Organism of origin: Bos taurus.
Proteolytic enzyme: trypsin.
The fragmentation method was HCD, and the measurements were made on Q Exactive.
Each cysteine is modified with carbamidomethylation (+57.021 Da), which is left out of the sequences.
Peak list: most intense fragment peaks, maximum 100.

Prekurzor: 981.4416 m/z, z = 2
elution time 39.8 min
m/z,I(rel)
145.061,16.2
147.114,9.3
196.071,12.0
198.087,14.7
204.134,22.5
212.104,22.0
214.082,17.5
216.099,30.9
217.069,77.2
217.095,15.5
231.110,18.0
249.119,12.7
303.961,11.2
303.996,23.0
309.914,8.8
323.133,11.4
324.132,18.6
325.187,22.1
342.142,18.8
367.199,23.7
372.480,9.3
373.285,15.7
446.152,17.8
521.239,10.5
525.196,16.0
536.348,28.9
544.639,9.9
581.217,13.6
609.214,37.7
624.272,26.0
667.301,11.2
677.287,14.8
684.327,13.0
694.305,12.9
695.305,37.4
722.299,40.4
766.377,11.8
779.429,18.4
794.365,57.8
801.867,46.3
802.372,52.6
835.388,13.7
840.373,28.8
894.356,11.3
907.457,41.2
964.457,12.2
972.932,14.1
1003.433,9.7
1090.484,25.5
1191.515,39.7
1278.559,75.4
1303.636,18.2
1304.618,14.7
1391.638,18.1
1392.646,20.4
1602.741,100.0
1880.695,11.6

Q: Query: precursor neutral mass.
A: The neutral mass is 1960.869 Da, from (m/z − 1.00728) × 2.

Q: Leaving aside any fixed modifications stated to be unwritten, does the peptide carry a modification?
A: No.

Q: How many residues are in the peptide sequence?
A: The peptide has 18 residues.

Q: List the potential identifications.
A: GSSQPNLSTSYSEQEYGK
Match probability: 0.99

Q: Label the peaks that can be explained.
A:
- b2, 145.061
- y1, 147.114
- y2, 204.134
- b3-H2O, 214.082
- int PNL, 325.187
- b4-H2O, 342.142
- y3, 367.199
- b7-NH3, 667.301
- b7, 684.327
- y14^2, 801.867
- y14^2 iso1, 802.372
- y7, 840.373
- prec-NH3^2, 972.932
- y8, 1003.433
- y9, 1090.484
- y10, 1191.515
- y11, 1278.559
- y12, 1391.638
- y12 iso1, 1392.646
- y14, 1602.741